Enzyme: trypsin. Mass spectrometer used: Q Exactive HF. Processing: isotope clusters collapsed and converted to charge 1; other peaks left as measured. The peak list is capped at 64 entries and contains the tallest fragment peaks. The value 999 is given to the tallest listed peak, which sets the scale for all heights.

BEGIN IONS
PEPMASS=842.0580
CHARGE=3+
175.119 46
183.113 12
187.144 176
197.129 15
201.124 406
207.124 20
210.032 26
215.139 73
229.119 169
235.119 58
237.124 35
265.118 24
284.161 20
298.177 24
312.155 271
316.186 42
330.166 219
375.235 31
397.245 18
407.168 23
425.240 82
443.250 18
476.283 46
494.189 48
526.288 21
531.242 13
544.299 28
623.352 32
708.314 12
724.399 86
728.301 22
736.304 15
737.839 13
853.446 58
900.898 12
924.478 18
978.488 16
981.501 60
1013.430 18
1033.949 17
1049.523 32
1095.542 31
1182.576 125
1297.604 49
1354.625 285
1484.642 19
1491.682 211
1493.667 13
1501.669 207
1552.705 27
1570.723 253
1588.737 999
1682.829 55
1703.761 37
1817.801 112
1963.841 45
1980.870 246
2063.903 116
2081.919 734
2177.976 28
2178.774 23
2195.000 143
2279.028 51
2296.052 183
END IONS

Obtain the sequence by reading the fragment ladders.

The precursor at m/z 842.0580 with charge 3+ has a neutral mass of 2523.152 Da.

In the y series, reading runs from the C-terminus and begins at water plus a proton (19.018):
y1 175.119: +156.101 = R
y3 375.235: +200.116 = a gap (could be L/I + S, or T + V, in either order)
y4 476.283: +101.048 = T
y5 623.352: +147.069 = F
y6 724.399: +101.047 = T
y7 853.446: +129.047 = E
y8 924.478: +71.032 = A
y9 981.501: +57.023 = G
y10 1095.542: +114.041 = N
y11 1182.576: +87.034 = S
y12 1297.604: +115.028 = D
y13 1354.625: +57.021 = G
y14 1491.682: +137.057 = H
y15 1588.737: +97.055 = P
y16 1703.761: +115.024 = D
y17 1817.801: +114.040 = N
y18 1980.870: +163.069 = Y
y19 2081.919: +101.049 = T
y20 2195.000: +113.081 = L/I
y21 2296.052: +101.052 = T
The whole peptide (MH+) lies 228.11 above the last y ion, matching a gap (could be D + L/I, or E + V, or M + P, in either order)

Reading from the N-terminal end, the b series starts at a proton (1.007):
b2 229.119: +228.112 = a gap (could be D + L/I, or E + V, or M + P, in either order)
b3 330.166: +101.047 = T
b4 443.250: +113.084 = L/I
b5 544.299: +101.049 = T

Sequence with mass gaps: [228.112]TLTYNDPHGDSNGAETFT[200.116]R. L = Leu or Ile.

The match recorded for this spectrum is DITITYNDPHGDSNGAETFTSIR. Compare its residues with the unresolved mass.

Gap 228.112 -> DI (228.111)
Gap 200.116 -> SI (200.116)
Whole peptide: calculated 2523.151 Da, measured 2523.152.

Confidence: 0.99
What each peak is:
1588.737  y15
2081.919  y19
201.124  a2
1354.625  y13
312.155  b3-H2O
1570.723  y15-H2O
1980.870  y18
330.166  b3
1491.682  y14
2296.052  y21
187.144  internal IT-CO
229.119  b2
2195.000  y20
1182.576  y11
2063.903  y19-H2O
1817.801  y17
724.399  y6
425.240  b4-H2O
215.139  internal IT
981.501  y9
853.446  y7
235.119  internal PH
2279.028  y21-NH3
1297.604  y12
494.189  internal TYND
175.119  y1
476.283  y4
1963.841  y18-NH3
316.186  internal TIT
1703.761  y16
237.124  internal TY-CO
623.352  y5
1095.542  y10
375.235  y3
2177.976  y20-NH3
544.299  b5
265.118  internal TY
298.177  internal TIT-H2O
407.168  internal DPHG
526.288  b5-H2O
207.124  internal PH-CO
924.478  y8
443.250  b4
197.129  internal IT-H2O
737.839  y14-NH3++